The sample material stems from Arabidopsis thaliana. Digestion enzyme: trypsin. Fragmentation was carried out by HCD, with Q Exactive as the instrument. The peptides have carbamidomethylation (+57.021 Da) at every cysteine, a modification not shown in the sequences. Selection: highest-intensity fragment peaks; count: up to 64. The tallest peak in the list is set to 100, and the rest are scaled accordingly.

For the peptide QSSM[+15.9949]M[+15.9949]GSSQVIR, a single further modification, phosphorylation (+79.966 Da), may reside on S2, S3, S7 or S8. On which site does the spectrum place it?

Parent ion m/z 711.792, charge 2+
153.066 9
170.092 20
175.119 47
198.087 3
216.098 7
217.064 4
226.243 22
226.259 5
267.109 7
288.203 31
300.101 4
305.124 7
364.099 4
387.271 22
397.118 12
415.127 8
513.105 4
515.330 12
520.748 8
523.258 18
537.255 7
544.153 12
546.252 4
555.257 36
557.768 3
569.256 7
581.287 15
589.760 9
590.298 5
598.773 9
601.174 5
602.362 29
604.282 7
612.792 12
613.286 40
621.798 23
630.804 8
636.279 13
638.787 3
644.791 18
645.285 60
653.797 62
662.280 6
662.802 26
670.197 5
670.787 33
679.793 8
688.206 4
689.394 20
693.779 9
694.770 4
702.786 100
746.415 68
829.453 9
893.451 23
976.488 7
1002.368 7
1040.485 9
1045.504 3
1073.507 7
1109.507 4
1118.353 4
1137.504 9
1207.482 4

Agreement with b2 at 216.098 and y10 at 1207.482 is found for S3 but not for S2. S3 fits y6 at 689.394, y7 at 746.415 and y8 at 893.451; the alternative, S7, fails to. Modification at S3 explains y5 at 602.362, y7 at 746.415 and y8 at 893.451; modification at S8 does not. The site is S3, and the peptide is written QSS[+79.9663]M[+15.9949]M[+15.9949]GSSQVIR.

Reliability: confident
Fragment assignments: y1 (175.119) | y2 (288.203) | y3 (387.271) | y4 (515.330) | y5 (602.362) | y6 (689.394) | y7 (746.415) | y8 (893.451) | y9 (1040.485) | y9(2+) (520.748) | y10 (1207.482) | b2 (216.098) | y8-CH4SO (829.453) | y9-CH4SO (976.488) | y10-H3PO4 (1109.507) | y10-H3PO4(2+) (555.257) | y11-H3PO4(2+) (598.773) | b2-H2O (198.087) | b4-NH3 (513.105) | b10-NH3 (1118.353) | prec-H3PO4(2+) (662.802) | prec-CH4SO(2+) (679.793) | prec-H2O(2+) (702.786)